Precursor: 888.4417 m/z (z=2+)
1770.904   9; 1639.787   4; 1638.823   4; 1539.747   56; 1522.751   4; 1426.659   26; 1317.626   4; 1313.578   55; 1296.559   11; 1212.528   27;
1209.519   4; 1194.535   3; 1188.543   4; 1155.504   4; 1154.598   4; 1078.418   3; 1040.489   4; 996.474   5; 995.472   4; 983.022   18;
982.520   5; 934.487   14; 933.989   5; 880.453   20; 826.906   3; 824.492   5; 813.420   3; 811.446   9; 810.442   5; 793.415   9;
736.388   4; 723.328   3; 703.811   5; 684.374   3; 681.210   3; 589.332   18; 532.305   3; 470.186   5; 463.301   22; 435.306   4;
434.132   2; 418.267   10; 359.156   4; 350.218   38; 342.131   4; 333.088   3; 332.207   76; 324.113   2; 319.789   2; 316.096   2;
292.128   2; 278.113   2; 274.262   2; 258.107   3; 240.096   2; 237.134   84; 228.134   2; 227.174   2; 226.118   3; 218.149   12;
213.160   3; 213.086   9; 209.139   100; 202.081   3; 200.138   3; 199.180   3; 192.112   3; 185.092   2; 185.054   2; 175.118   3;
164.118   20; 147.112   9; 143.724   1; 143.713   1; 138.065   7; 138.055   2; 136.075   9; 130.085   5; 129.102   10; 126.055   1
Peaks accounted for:
m/z 129.102: y(1)-H2O
m/z 130.085: y(1)-NH3
m/z 147.112: y(1)
m/z 199.180: internal LI-CO
m/z 200.138: y(2)-H2O
m/z 202.081: internal NS
m/z 209.139: a(2)
m/z 213.160: internal VL
m/z 218.149: y(2)
m/z 227.174: internal LI
m/z 237.134: b(2)
m/z 292.128: internal SGF
m/z 332.207: b(3)-H2O
m/z 333.088: internal GC[Carbamidomethyl]D
m/z 350.218: b(3)
m/z 418.267: y(4)
m/z 434.132: internal TGC[Carbamidomethyl]D
m/z 435.306: a(4)
m/z 463.301: b(4)
m/z 532.305: y(5)
m/z 589.332: y(6)
m/z 723.328: b(14)++
m/z 736.388: y(7)
m/z 793.415: y(8)
m/z 880.453: y(9)
m/z 995.472: y(10)
m/z 996.474: y(10) isotope
m/z 1040.489: b(10)
m/z 1155.504: y(11)
m/z 1194.535: y(12)-H2O
m/z 1212.528: y(12)
m/z 1296.559: y(13)-NH3
m/z 1313.578: y(13)
m/z 1426.659: y(14)
m/z 1539.747: y(15)
m/z 1638.823: y(16)
Candidate: HVLITGC[Carbamidomethyl]DSGFGNSLAK (very strong)
Modified residues: carbamidomethylation on C7 | Mass error: +0.9 ppm | Explained intensity: 76% | Backbone bonds with an ion: 16 of 16 | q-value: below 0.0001 | Species: Mytilus edulis | Measured neutral mass: 1774.869 Da

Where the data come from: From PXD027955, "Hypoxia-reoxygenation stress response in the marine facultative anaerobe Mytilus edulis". The biological source of the sample is Mytilus edulis. Conditions of this sample: material: digestive gland mitochondria; extract: phosphoprotein enrichment; treatment: hypoxia-reoxygenation (10 min anoxia, 15 min reoxygenation). Protease: trypsin. Recorded on Q Exactive.